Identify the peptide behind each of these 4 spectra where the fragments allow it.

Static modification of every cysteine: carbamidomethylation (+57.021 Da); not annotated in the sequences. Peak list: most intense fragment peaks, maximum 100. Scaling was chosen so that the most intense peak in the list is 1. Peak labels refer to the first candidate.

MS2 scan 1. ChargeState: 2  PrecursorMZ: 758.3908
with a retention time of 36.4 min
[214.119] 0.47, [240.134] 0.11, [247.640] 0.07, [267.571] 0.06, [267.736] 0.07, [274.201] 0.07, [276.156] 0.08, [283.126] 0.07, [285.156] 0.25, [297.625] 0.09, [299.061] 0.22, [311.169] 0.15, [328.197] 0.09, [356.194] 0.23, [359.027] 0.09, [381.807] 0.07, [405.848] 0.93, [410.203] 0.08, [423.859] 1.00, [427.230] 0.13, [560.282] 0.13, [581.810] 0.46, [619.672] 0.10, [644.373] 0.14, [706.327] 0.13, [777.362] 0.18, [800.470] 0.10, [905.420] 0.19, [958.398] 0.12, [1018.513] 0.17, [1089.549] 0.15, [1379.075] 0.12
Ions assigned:
* 276.156 = y2 +EK
* 706.327 = y5 +K[+100.0160]SD
* 777.362 = y6 +A
* 905.420 = y7 +Q
* 1018.513 = y8 +L
* 1089.549 = y9 +A
* 214.119 = b3 +AAA
* 285.156 = b4 +A
* 356.194 = b5 +A
* 427.230 = b6 +A
* 328.197 = a5
Sequence: AAAAAAALQAK[+100.0160]SDEK
Chance of being right: 90%
Alternative assignments: n/a
Observed mass: 1514.767 Da

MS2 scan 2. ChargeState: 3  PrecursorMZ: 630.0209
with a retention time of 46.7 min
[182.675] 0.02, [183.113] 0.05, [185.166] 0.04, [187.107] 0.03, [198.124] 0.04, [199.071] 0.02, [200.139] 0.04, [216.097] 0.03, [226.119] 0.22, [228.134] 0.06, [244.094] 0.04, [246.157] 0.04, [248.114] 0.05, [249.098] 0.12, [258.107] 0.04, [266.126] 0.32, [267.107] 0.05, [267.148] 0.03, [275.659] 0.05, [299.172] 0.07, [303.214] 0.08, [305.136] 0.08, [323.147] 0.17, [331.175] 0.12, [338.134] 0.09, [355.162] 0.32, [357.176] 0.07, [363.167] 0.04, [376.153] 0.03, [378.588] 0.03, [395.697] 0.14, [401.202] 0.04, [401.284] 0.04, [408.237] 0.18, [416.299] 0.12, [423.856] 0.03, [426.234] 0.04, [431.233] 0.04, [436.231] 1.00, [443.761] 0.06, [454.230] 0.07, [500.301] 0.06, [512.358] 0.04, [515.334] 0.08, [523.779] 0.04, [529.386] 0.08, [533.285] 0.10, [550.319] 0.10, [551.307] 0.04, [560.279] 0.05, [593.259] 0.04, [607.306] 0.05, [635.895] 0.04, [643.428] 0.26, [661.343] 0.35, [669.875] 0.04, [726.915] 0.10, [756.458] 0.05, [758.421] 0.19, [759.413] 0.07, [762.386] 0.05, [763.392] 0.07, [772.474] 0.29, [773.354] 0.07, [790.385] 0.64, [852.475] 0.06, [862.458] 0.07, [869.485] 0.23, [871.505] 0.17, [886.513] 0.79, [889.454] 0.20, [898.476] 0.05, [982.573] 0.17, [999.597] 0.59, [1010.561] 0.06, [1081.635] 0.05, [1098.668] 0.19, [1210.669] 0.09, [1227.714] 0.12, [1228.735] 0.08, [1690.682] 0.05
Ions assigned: -
Sequence: unidentified
Observed mass: 1887.041 Da

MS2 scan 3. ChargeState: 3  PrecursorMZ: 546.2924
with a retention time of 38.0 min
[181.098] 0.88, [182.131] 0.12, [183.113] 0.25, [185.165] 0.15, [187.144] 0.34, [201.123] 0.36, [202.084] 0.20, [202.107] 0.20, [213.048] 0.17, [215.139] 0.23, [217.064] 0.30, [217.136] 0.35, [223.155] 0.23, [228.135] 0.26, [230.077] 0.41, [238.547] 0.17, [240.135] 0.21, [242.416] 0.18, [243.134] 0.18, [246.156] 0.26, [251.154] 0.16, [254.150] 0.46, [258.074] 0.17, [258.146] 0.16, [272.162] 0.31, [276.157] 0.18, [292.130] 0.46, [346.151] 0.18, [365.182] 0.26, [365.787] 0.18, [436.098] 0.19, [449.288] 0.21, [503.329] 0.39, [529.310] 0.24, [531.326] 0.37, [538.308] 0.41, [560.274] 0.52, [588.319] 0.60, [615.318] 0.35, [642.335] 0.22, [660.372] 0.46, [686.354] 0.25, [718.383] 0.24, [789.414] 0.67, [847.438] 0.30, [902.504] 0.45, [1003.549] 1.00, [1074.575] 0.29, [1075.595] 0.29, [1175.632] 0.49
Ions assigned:
* 531.326 = y3 +K[+100.0160]RK
* 660.372 = y4 +E
* 789.414 = y5 +E
* 902.504 = y6 +L
* 1003.549 = y7 +T
* 1074.575 = y8 +A
* 1175.632 = y9 +T
* 588.319 = y9^2
* 292.130 = b2 +YQ
* 254.150 = int AVT-H2O
* 272.162 = int AVT
Sequence: YQAVTATLEEK[+100.0160]RK
Chance of being right: 90%
Alternative assignments: n/a
Observed mass: 1635.855 Da

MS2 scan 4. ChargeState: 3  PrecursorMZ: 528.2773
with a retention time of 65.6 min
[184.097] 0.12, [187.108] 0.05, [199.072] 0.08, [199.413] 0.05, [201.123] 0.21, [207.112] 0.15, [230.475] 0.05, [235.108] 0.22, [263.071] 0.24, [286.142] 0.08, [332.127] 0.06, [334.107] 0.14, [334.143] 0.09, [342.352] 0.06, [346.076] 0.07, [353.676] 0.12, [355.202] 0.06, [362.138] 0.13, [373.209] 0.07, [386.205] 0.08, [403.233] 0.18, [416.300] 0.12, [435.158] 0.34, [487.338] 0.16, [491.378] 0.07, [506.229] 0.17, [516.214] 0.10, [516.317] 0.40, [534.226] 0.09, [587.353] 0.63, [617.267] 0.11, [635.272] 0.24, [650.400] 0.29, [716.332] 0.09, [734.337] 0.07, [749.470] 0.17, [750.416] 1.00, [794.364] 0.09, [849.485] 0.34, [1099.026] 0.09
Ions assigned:
* 403.233 = y2 +K[+100.0160]R
* 516.317 = y3 +L
* 587.353 = y4 +A
* 750.416 = y5 +Y
* 849.485 = y6 +V
* 201.123 = b2 +TV
* 373.209 = b4 +TA
* 635.272 = b6 +M[+15.9949]D
* 734.337 = b7 +V
* 386.205 = y2-NH3
* 355.202 = b4-H2O
* 617.267 = b6-H2O
* 716.332 = b7-H2O
* 207.112 = int YA-CO
* 235.108 = int YA
* 263.071 = int M[+15.9949]D
* 334.107 = int AM[+15.9949]D
* 362.138 = int M[+15.9949]DV
* 435.158 = int TAM[+15.9949]D
Sequence: TVTAM[+15.9949]DVVYALK[+100.0160]R
Chance of being right: 90%
Alternative assignments: n/a
Observed mass: 1581.810 Da

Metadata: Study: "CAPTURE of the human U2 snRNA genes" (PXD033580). Taxon: Homo sapiens. Digested with trypsin. Fragmentation was carried out by HCD, with Q Exactive as the instrument.